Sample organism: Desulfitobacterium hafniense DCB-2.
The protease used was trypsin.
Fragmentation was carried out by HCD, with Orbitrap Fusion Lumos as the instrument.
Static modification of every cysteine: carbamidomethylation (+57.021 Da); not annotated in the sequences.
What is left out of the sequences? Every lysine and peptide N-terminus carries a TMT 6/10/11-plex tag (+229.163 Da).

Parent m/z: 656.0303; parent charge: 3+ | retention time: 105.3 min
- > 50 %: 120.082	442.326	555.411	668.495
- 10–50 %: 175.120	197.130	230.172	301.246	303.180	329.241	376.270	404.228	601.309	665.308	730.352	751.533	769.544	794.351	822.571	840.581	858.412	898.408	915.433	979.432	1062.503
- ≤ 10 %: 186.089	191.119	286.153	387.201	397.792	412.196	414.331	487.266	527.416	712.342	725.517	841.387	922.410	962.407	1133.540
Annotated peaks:
175.120 → y1
303.180 → y2
404.228 → y3
665.308 → y5
794.351 → y6
922.410 → y7
979.432 → y8
329.241 → b1
442.326 → b2
555.411 → b3
668.495 → b4
769.544 → b5
840.581 → b6
286.153 → y2-NH3
387.201 → y3-NH3
487.266 → y4-CH4SO
601.309 → y5-CH4SO
730.352 → y6-CH4SO
858.412 → y7-CH4SO
915.433 → y8-CH4SO
962.407 → y8-NH3
1062.503 → y9-CH4SO
1133.540 → y10-CH4SO
751.533 → b5-H2O
822.571 → b6-H2O
301.246 → a1
414.331 → a2
527.416 → a3
186.089 → internal-GQ
120.082 → immonium F
230.172 → whole tag
ID: VIILTAFGQENM[Oxidation]TQR
Posterior probability: 99%
Mods: oxidation on M12 | Molecular formula: C83[13C]4H145N22[15N]O26S | Monoisotopic mass: 1965.0556 Da | Matched intensity: 91% | Protein match: Stage 0 sporulation protein A homolog (Dhaf_3481, B8FQ38) | Species: Desulfitobacterium hafniense | Observed mass: 1965.069 Da